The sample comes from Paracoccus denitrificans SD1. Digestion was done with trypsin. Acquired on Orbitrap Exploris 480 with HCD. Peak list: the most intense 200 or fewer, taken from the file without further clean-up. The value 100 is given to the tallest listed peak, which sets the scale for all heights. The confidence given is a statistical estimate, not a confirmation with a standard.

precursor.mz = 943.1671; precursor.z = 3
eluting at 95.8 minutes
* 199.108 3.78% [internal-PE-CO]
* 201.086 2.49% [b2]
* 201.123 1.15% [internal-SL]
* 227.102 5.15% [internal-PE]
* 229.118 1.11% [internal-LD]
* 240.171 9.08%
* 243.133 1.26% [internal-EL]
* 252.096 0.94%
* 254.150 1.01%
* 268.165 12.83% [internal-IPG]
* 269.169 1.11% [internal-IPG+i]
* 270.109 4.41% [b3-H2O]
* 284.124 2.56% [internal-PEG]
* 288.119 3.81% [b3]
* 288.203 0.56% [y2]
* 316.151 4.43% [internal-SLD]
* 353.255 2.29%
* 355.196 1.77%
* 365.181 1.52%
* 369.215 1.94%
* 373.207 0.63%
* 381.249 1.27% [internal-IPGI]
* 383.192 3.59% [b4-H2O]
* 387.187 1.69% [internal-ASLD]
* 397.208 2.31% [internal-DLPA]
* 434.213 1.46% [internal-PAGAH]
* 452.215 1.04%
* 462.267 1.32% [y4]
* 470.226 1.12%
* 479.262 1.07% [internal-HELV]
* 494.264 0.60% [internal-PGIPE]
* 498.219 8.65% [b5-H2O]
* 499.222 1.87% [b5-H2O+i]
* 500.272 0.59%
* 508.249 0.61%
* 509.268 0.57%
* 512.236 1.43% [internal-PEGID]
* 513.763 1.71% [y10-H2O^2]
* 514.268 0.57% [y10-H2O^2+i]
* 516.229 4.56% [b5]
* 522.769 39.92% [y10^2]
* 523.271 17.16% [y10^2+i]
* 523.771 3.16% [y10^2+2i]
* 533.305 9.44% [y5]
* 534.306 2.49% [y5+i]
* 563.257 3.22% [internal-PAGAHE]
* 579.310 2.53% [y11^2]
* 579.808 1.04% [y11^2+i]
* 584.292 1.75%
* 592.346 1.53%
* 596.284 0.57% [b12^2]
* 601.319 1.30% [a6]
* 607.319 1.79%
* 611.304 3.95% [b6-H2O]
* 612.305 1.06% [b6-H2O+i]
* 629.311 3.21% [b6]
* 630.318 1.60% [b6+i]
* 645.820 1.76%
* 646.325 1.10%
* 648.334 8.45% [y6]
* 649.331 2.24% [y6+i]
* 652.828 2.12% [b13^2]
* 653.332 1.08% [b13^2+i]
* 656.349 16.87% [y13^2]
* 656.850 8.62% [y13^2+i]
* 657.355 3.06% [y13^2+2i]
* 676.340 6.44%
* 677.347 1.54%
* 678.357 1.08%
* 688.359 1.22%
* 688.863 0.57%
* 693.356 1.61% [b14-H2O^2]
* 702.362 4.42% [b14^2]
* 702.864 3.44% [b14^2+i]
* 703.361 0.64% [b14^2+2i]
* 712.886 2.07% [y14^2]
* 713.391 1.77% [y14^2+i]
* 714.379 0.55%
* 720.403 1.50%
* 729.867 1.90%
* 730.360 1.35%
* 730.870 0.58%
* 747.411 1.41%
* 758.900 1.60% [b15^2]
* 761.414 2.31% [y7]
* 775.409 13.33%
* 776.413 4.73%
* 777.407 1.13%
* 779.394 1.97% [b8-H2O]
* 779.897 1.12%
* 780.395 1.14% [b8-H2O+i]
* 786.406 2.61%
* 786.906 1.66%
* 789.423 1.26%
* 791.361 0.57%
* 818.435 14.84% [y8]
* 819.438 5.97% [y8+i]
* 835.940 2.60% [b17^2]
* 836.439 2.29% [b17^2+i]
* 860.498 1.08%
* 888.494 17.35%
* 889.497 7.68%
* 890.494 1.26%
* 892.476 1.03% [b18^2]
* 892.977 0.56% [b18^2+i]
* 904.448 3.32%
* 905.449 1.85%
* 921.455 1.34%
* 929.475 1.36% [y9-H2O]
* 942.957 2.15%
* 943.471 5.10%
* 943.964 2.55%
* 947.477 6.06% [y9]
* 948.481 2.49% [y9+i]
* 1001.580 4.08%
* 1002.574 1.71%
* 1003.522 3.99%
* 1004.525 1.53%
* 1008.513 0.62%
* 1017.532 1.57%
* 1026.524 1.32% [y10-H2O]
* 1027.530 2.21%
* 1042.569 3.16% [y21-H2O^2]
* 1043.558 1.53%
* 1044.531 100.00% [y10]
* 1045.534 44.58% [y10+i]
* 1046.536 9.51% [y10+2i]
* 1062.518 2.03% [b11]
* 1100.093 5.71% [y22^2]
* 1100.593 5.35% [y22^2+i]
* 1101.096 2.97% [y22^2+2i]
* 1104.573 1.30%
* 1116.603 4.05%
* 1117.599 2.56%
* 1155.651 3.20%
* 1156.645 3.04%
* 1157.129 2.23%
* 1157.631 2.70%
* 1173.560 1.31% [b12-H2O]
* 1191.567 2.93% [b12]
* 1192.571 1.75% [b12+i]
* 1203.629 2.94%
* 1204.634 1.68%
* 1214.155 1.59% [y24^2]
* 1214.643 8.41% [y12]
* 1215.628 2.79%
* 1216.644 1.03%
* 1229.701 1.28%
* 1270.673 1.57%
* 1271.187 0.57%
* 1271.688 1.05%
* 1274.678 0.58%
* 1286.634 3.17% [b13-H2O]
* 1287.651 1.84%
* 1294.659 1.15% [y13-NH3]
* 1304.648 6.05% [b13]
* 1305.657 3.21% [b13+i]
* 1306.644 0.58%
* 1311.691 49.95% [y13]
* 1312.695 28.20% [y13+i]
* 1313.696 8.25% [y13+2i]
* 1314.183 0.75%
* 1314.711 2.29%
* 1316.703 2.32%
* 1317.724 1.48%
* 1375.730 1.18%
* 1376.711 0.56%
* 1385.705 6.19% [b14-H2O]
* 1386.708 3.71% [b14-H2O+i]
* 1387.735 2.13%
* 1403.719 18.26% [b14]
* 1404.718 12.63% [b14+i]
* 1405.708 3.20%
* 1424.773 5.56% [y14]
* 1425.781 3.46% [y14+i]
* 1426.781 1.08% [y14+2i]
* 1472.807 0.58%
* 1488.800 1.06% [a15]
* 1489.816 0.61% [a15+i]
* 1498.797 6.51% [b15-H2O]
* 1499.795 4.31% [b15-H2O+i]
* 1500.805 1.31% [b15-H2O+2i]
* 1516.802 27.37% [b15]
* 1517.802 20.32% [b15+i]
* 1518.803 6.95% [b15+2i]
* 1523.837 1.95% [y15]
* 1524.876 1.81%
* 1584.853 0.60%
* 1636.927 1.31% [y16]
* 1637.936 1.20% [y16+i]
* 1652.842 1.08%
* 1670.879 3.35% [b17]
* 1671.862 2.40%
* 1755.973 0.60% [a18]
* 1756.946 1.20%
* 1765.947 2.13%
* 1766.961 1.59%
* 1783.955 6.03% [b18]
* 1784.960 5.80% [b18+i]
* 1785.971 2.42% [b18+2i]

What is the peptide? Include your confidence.
EASLDLPAGAHELVIPGIPEGIDASSLR
Posterior probability: 99%
Competing matches: none

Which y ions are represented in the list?
y2, y4, y5, y6, y7, y8, y9, y10, y11, y12, y13, y14, y15, y16, y22 and y24.

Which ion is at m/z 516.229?
Assignment for m/z 516.229: b5, i.e. the first 5 residues (EASLD), charge 1+.

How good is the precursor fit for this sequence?
Error in ppm: +1.1 (calculated m/z 943.1661).